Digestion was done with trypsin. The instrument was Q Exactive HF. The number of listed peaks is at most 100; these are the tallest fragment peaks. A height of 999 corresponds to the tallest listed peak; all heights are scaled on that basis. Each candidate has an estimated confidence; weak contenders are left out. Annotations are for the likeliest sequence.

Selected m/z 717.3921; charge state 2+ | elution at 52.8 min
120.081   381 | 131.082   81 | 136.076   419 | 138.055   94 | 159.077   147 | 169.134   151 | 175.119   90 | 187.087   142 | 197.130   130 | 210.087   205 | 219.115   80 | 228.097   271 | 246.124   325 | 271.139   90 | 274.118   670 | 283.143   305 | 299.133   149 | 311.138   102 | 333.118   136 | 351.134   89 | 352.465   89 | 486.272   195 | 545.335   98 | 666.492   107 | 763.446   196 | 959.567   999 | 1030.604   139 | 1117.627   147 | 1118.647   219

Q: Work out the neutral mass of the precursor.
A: That works out to 1432.770 Da: (m/z − 1.00728) × 2.

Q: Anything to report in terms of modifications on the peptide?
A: Nope.

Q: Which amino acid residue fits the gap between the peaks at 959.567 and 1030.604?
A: The spacing comes out at 71.037. That corresponds to alanine (A), residue mass 71.037.

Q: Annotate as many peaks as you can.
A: 175.119 y1; 545.335 y5; 763.446 y7; 959.567 y9; 1030.604 y10; 1117.627 y11; 159.077 b2; 228.097 b3-H2O; 299.133 b4-H2O; 131.082 a2; 169.134 int PV-CO; 197.130 int PV; 219.115 int FA; 486.272 int PVFAA; 120.081 immonium F

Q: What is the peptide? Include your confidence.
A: GTSASAPVFAAIVSR (confidence 0.99)

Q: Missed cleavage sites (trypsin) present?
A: None were missed.

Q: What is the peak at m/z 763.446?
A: Ion: y7. m/z: 763.446. Corresponds to the last 7 residues (FAAIVSR), charge 1+.

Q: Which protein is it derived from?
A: Tripeptidyl-peptidase sed3 (sed3, Q70GH4, Aspergillus fumigatus), residues 497 to 511 (shared; other genes: 6).